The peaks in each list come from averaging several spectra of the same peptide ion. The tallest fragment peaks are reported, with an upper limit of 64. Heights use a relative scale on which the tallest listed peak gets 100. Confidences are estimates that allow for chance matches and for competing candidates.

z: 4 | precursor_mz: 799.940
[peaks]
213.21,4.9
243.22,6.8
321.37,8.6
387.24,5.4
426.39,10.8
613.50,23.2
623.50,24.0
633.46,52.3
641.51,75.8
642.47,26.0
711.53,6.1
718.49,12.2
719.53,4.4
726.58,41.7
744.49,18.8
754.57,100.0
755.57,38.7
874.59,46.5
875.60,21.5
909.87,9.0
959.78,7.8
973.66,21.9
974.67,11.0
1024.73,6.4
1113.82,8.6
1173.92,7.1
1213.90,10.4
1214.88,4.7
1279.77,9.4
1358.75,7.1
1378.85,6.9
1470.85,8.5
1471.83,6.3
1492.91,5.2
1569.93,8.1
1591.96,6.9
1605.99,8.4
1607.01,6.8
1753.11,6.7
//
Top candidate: RIGVNTIPGIEEVNIFKDDIVIQFQNPK
Probability: 90%
Chemical formula: C145H234N38O43
Backbone bonds with an ion: 12 of 27
Stretches of unproven order: R1-V4, N5-T6, G9-E12, K17-I20, I22-Q23, F24-K28
Fragment matches: b6++ at 321.37; b4 at 426.39; a6 at 613.50; b6-H2O at 623.50; y5 at 633.46; b6 at 641.51; b6 isotope at 642.47; y6-NH3 at 744.49; b7 at 754.57; b7 isotope at 755.57; y7 at 874.59; y7 isotope at 875.60; y15++ at 909.87; y16++ at 959.78; y8 at 973.66; y8 isotope at 974.67; y20++ at 1173.92; b12 at 1279.77; b13 at 1378.85; b14 at 1492.91; y13 at 1591.96; b15 at 1605.99; b15 isotope at 1607.01; b16 at 1753.11

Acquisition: Biological source: Zea mays. Which fragmentation method? HCD. MS2 resolution: low (0.5 m/z tolerance).